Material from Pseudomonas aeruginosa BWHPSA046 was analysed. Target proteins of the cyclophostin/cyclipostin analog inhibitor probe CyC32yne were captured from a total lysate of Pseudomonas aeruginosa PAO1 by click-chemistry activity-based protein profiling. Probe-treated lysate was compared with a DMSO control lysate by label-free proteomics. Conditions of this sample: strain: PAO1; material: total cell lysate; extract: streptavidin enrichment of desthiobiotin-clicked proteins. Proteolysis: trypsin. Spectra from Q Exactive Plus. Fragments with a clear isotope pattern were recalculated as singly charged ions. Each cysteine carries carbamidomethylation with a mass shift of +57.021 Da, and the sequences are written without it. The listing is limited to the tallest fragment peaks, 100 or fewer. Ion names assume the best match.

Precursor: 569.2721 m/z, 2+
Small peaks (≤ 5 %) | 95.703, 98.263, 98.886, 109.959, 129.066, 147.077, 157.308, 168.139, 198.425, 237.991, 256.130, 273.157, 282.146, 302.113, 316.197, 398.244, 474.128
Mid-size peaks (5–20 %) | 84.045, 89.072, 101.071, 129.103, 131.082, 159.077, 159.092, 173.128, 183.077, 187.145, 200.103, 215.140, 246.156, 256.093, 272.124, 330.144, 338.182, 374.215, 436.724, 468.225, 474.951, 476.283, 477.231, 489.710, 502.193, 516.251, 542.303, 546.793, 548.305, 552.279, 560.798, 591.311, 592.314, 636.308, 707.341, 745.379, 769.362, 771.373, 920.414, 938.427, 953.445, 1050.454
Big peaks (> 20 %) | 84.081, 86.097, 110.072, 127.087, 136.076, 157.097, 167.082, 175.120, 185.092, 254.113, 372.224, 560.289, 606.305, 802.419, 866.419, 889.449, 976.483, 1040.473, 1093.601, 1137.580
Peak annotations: immonium L/I (86.097) | immonium Y (136.076) | a(2) (157.097) | b(2)-18 (167.082) | y(1) (175.120) | b(2) (185.092) | b(3)-18 (254.113) | b(3) (272.124) | y(8)-18^2 (468.225) | y(8)^2 (477.231) | y(5)-64 (542.303) | y(5) (606.305) | y(6) (769.362) | y(7)-64 (802.419) | y(7) (866.419) | y(8)-64 (889.449) | y(8) (953.445) | y(9)-64 (976.483) | y(9) (1040.473)
Call: PSSPYGM(+15.99)NIR
Conf.: very strong, 99%
Mods: oxidation on M7
Elemental formula: C48H76N14O16S
Calculated monoisotopic mass: 1136.5284 Da
Cleavages seen: 6 of 9
From protein: Arginine deiminase (arcA, P13981)
Organism: Pseudomonas aeruginosa
Peptide ends: one end was not made by the enzyme
Order taken from the database: G6-I9